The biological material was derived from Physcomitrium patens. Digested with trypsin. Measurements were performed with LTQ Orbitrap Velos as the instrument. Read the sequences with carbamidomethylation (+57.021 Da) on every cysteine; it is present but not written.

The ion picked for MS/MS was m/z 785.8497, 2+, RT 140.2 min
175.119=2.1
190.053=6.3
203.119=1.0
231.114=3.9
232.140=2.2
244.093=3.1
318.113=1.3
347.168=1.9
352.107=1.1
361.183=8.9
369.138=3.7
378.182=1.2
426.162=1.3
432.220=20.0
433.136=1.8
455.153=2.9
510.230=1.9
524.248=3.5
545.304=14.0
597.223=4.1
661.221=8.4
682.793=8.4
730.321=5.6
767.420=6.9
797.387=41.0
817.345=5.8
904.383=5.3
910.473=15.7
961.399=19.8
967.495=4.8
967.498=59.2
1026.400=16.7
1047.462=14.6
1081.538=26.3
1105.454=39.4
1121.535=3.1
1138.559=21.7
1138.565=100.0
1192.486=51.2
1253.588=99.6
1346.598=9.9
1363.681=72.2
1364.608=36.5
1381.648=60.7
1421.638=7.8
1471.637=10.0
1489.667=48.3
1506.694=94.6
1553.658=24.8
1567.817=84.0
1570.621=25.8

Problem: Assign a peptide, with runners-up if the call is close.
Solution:
* [+42.0106]-M[+15.9949]QDGNGLDHLAGER (prob. 0.99)

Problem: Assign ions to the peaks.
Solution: y1 at 175.119; y3 at 361.183; y4 at 432.220; y5 at 545.304; y7 at 797.387; y8 at 910.473; y9 at 967.495; y10 at 1081.538; y11 at 1138.559; y12 at 1253.588; y13 at 1381.648; b1 at 190.053; b2 at 318.113; b3 at 433.136; b6 at 661.221; b9 at 1026.400; y11-NH3 at 1121.535; y13-NH3 at 1364.608; b3-CH4SO at 369.138; b4-CH4SO at 426.162; b6-CH4SO at 597.223

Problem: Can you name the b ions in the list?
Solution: b1, b2, b3, b6 and b9.

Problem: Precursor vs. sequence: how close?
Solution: Theoretical m/z = 785.8494, thus error = +0.4 ppm.

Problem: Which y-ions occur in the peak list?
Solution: y1, y3, y4, y5, y7, y8, y9, y10, y11, y12 and y13.